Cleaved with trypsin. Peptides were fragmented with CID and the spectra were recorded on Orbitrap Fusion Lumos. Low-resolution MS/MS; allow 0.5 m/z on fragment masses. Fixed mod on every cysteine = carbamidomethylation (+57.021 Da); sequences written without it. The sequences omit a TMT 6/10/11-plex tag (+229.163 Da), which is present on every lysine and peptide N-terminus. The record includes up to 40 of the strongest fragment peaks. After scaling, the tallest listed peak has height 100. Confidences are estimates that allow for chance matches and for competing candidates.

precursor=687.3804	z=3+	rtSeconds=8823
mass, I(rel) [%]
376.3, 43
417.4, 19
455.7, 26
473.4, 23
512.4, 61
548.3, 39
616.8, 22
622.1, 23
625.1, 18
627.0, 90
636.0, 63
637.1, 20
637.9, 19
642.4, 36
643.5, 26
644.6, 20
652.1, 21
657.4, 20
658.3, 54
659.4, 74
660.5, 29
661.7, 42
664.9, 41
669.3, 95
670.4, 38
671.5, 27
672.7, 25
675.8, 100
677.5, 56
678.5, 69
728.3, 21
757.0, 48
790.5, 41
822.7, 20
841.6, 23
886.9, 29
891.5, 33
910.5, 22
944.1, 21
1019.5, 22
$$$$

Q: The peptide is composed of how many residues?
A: 15 residues.

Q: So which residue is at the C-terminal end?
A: Arginine, R.

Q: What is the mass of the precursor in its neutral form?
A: It comes to 2059.119 Da, via (m/z − 1.00728) × 3.

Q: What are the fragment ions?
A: 627.0: b9-H2O^2, 636.0: b9^2, 512.4: b7-H2O^2, 677.5: y5, 757.0: b11^2, 790.5: y6, 548.3: y4, 891.5: y7, 886.9: b13^2, 841.6: b5, 910.5: b6-H2O, 1019.5: y8, 728.3: b4, 822.7: b12^2, 417.4: y3

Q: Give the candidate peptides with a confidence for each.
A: QQLELSLQTLEMELR
Probability: 99%

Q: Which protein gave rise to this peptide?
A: Ankyrin repeat domain-containing protein 26 (ANKRD26, Q9UPS8), residues 831 to 845.